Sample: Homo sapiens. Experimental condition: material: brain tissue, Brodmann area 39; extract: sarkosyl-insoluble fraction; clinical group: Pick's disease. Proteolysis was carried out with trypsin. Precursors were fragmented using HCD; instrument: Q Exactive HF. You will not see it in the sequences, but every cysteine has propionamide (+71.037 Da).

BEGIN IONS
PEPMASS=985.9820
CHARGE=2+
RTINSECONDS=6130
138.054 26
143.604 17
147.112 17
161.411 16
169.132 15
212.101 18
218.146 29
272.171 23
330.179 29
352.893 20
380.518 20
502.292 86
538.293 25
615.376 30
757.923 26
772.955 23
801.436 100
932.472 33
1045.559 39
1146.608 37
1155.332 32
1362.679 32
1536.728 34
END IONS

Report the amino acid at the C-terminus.
Residue: lysine (K).

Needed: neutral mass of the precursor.
Mass (neutral) 1969.949 Da, computed as (m/z − 1.00728) × 2.

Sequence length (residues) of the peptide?
A total of 18 residues.

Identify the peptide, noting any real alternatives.
FSLSCSETLMGELGNIAK
ID confidence: secure

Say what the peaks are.
147.112 is y1; 218.146 is y2; 330.179 is b3-H2O; 502.292 is y5; 615.376 is y6; 801.436 is y8; 932.472 is y9; 1045.559 is y10; 1146.608 is y11; 1362.679 is y13; 1536.728 is y14